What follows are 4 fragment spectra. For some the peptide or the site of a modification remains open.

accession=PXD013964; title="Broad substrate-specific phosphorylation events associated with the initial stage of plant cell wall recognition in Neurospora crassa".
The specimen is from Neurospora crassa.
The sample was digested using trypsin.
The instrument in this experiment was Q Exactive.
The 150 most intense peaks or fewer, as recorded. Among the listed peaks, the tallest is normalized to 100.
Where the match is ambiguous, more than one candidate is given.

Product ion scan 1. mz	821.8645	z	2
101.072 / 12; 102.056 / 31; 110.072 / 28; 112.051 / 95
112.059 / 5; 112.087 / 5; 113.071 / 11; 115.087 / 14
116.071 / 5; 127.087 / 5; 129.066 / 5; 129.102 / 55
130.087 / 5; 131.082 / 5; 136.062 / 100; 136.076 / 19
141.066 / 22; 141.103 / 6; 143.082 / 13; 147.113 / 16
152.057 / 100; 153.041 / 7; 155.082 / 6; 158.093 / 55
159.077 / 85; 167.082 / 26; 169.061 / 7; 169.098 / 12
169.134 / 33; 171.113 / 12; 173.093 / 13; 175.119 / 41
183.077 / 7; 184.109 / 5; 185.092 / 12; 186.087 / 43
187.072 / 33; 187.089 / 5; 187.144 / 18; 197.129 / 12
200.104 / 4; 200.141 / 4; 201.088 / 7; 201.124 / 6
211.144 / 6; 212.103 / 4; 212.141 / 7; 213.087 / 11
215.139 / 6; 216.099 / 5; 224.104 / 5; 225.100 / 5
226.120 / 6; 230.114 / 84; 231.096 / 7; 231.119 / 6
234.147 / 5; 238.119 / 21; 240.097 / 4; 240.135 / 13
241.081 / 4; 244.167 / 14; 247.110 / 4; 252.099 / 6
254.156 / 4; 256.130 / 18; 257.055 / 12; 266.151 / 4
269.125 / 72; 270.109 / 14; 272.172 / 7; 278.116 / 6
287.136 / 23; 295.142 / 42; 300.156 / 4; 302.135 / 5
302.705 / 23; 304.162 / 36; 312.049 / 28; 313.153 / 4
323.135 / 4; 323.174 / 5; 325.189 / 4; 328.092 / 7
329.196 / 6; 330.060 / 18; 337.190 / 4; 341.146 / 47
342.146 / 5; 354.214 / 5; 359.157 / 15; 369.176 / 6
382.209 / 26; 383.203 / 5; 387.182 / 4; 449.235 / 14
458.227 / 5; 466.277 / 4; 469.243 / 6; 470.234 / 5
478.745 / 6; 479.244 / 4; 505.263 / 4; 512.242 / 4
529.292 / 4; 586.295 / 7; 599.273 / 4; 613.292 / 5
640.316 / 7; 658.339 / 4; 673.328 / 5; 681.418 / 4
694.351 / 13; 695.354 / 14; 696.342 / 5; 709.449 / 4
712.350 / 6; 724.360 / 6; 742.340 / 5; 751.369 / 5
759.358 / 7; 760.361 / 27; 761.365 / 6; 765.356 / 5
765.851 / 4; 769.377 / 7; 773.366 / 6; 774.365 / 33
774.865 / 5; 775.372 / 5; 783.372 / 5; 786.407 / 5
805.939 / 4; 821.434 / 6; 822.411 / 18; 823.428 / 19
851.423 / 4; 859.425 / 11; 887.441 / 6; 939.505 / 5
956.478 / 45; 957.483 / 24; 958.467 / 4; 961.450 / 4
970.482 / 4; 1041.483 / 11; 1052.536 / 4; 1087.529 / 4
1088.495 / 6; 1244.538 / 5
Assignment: NATIEEKTEAVEAS(ph)A
Est. probability: 95%
PTMs: phosphorylation on S14
Formula: C64H108N17O31P
Share of listed intensity explained: 25%
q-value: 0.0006
Observed mass: 1641.714 Da
Peaks accounted for:
  257.06 y2
  328.09 y3
  186.09 b2
  287.14 b3
  786.41 b7
  887.44 b8
  1087.53 b10
  159.08 y2-H3PO4
  230.11 y3-H3PO4
  359.16 y4-H3PO4
  458.23 y5-H3PO4
  759.36 y8-H3PO4
  169.06 b2-NH3
  269.13 b3-H2O
  270.11 b3-NH3
  382.21 b4-H2O
  512.24 b5-NH3
  769.38 b7-NH3
  158.09 a2
  300.16 int. EAV
  302.14 int. TEA
  102.06 immonium E
  187.09 b2+i
  231.12 y3-H3PO4+i

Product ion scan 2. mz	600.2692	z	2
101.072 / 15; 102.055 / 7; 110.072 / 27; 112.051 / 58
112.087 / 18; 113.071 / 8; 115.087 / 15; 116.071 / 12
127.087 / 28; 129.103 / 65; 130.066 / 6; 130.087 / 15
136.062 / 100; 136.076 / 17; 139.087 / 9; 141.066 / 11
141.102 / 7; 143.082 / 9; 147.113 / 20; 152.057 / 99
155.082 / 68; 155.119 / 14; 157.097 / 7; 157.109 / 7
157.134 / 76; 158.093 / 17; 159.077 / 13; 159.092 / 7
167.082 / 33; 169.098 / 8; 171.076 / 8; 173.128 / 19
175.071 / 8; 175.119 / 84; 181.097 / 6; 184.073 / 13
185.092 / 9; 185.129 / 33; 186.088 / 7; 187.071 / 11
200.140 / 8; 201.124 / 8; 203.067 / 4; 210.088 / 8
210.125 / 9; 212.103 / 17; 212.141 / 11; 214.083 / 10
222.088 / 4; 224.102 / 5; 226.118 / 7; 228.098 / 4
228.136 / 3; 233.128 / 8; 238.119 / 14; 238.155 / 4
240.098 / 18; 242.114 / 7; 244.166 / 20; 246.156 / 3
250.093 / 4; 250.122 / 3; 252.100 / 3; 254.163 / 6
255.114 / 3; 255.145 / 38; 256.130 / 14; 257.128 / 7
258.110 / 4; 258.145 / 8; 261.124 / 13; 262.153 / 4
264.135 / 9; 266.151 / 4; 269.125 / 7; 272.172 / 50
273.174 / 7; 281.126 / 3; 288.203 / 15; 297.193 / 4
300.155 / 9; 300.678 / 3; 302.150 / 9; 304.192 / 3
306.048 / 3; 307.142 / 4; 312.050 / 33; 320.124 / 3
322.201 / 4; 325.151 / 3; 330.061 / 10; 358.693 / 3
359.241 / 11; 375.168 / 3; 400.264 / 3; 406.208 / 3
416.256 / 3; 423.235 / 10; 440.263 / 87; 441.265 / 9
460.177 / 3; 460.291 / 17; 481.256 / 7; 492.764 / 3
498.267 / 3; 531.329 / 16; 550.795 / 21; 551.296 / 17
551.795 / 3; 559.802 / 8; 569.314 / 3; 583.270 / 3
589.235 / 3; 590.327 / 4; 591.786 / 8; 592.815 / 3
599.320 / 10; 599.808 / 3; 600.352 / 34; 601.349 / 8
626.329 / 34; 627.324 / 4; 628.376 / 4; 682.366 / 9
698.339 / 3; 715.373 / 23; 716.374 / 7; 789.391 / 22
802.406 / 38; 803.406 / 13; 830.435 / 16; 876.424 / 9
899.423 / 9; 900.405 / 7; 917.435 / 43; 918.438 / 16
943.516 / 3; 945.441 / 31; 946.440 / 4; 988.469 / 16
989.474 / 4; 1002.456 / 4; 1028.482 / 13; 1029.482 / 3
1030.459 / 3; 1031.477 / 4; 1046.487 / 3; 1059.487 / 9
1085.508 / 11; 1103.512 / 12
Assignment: LADSDS(ph)ATAIR
Est. probability: 80%
Competing matches: LADS(ph)DSATAIR [20%]
These differ only in where the modification sits.
Observed mass: 1198.524 Da
Peaks accounted for for the first candidate:
  175.12 y1
  288.20 y2
  359.24 y3
  460.29 y4
  531.33 y5
  185.13 b2
  300.16 b3
  157.11 y1-H2O
  158.09 y1-NH3
  300.68 y6-H3PO4²⁺
  715.37 y7-H3PO4
  802.41 y8-H3PO4
  917.44 y9-H3PO4
  988.47 y10-H3PO4
  157.13 a2
  112.09 immonium R-NH3
  716.37 y7-H3PO4+i
  803.41 y8-H3PO4+i
  918.44 y9-H3PO4+i
  989.47 y10-H3PO4+i

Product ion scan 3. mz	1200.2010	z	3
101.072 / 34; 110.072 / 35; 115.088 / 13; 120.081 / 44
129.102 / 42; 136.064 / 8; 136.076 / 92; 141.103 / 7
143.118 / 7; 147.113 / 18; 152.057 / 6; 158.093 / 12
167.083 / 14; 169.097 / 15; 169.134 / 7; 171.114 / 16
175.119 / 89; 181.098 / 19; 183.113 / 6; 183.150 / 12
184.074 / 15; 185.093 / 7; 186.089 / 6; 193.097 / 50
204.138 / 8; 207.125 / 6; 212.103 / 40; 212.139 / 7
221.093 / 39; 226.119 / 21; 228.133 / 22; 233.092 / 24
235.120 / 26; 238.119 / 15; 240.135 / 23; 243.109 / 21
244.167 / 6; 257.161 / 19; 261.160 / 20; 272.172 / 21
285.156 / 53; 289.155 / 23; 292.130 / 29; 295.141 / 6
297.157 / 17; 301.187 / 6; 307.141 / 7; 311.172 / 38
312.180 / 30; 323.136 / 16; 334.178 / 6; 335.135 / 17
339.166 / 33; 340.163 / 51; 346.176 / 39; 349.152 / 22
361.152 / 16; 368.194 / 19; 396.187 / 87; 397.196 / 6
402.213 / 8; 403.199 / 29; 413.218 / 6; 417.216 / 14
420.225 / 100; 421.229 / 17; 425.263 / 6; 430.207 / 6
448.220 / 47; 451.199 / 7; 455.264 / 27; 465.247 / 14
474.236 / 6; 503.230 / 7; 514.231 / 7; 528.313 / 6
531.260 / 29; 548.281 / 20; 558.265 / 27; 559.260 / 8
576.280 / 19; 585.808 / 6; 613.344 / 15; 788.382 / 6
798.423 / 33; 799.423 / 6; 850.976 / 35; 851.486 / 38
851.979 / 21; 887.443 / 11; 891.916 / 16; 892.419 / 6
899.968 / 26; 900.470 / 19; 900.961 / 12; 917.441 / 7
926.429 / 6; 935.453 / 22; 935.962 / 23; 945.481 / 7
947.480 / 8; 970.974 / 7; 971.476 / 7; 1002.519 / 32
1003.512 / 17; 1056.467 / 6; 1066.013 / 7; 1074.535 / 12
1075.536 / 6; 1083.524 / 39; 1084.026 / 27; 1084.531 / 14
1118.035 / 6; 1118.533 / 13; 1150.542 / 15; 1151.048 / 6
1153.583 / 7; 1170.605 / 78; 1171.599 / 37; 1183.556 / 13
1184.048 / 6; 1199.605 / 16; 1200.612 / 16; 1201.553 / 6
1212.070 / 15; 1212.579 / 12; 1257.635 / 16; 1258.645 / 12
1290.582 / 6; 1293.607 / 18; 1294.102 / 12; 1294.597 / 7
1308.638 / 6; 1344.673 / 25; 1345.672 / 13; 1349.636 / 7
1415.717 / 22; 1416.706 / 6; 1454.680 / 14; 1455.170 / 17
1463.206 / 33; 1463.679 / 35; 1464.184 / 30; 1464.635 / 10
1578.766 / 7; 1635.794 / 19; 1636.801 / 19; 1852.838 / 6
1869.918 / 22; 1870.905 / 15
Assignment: GGLGYQPNQYGMS(ph)PQAPHGYASSPAGFGQSTLHR
Est. probability: 99%
PTMs: phosphorylation on S13
Formula: C154H225N46O51PS
Share of listed intensity explained: 49%
Observed mass: 3597.581 Da
Peaks accounted for:
  175.12 y1
  312.18 y2
  425.26 y3
  613.34 y5
  798.42 y7
  945.48 y8
  1002.52 y9
  1170.61 y11
  585.81 y11²⁺
  1257.64 y12
  1344.67 y13
  1415.72 y14
  1578.77 y15
  1635.79 y16
  1869.92 y18
  935.45 y18²⁺
  970.97 y19²⁺
  1083.52 y21²⁺
  228.13 b3
  285.16 b4
  448.22 b5
  576.28 b6
  158.09 y1-NH3
  1153.58 y11-NH3
  1074.54 y21-H2O²⁺
  1118.04 y22-H3PO4²⁺
  1183.56 y23-H3PO4²⁺
  1212.07 y24-H3PO4²⁺
  1293.61 y25-H3PO4²⁺
  430.21 b5-H2O
  558.27 b6-H2O
  559.26 b6-NH3
  257.16 a4
  420.23 a5
  548.28 a6
  226.12 int. PAG
  292.13 int. GYA
  297.16 int. PQA
  334.18 int. LGY
  340.16 int. QPN
  349.15 int. GYQ
  101.07 immonium Q
  110.07 immonium H
  120.08 immonium F
  136.08 immonium Y
  421.23 a5+i
  799.42 y7+i
  935.96 y18²⁺+i
  971.48 y19²⁺+i
  1084.03 y21²⁺+i
  1084.53 y21²⁺+2i
  1118.53 y22-H3PO4²⁺+i
  1171.60 y11+i
  1184.05 y23-H3PO4²⁺+i
  1212.58 y24-H3PO4²⁺+i
  1258.65 y12+i
  1294.10 y25-H3PO4²⁺+i
  1294.60 y25-H3PO4²⁺+2i
  1345.67 y13+i
  1636.80 y16+i

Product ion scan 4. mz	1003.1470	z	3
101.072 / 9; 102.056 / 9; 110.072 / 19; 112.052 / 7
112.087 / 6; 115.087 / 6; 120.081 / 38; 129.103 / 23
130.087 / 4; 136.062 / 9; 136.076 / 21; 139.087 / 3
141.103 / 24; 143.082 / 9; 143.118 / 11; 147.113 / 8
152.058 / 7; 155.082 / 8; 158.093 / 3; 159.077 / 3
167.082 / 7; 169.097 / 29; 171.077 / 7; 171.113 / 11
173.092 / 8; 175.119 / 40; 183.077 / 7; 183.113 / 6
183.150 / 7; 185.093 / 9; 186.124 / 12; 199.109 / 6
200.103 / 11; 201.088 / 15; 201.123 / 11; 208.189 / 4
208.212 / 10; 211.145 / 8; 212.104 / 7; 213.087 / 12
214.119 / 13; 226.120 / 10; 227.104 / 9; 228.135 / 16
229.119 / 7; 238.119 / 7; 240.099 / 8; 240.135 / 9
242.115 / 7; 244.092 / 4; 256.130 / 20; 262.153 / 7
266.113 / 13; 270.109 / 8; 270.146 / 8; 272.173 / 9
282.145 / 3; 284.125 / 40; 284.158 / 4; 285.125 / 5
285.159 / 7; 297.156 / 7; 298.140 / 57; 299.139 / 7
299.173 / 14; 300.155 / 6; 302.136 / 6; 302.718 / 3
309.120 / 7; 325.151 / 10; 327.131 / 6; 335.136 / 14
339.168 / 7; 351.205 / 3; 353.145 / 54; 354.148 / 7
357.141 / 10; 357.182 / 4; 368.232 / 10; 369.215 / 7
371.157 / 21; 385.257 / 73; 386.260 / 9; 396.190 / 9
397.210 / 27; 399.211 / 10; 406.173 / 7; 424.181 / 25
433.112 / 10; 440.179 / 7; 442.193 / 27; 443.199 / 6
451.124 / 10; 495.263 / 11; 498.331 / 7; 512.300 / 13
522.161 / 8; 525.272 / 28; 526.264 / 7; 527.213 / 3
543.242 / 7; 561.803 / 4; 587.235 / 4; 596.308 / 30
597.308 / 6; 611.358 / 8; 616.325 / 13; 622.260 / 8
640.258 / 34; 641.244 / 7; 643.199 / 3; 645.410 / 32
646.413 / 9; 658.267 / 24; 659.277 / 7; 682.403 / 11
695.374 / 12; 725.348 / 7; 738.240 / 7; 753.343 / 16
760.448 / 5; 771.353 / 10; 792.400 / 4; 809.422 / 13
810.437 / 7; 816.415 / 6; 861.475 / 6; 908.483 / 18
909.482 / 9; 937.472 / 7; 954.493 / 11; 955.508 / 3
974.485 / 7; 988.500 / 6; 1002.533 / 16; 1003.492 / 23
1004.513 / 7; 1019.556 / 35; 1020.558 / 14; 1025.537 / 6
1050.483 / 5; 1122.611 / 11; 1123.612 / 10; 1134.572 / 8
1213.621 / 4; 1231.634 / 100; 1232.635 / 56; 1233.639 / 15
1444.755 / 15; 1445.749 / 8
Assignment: (ac)-AST(ph)SATDIPAEVQAVNVPDGTTDFIPLR
Est. probability: 40%
Competing matches: (ac)-AS(ph)TSATDIPAEVQAVNVPDGTTDFIPLR [40%]; (ac)-ASTS(ph)ATDIPAEVQAVNVPDGTTDFIPLR [20%]
These differ only in where the modification sits.
Observed mass: 3006.419 Da
Peaks accounted for for the first candidate:
  175.12 y1
  385.26 y3
  645.41 y5
  760.45 y6
  861.48 y7
  1019.56 y9
  1134.57 y10
  1231.63 y11
  616.33 y11²⁺
  1444.76 y13
  201.09 b2
  158.09 y1-NH3
  368.23 y3-NH3
  1213.62 y11-H2O
  183.08 b2-H2O
  284.13 b3-H3PO4
  371.16 b4-H3PO4
  451.12 b4-H2O
  442.19 b5-H3PO4
  522.16 b5-H2O
  543.24 b6-H3PO4
  658.27 b7-H3PO4
  738.24 b7-H2O
  771.35 b8-H3PO4
  173.09 a2
  270.11 int. PDG
  282.15 int. AEV-H2O
  285.16 int. AVN
  298.14 int. PAE
  299.17 int. VQA
  300.16 int. AEV
  397.21 int. DIPA
  525.27 int. PAEVQ
  587.24 int. PDGTTD
  596.31 int. PAEVQA
  101.07 immonium Q
  102.06 immonium E
  112.09 immonium R-NH3
  120.08 immonium F
  386.26 y3+i
  443.20 b5-H3PO4+i
  597.31 int. PAEVQA+i
  646.41 y5+i
  1020.56 y9+i
  1232.64 y11+i
  1233.64 y11+2i
  1445.75 y13+i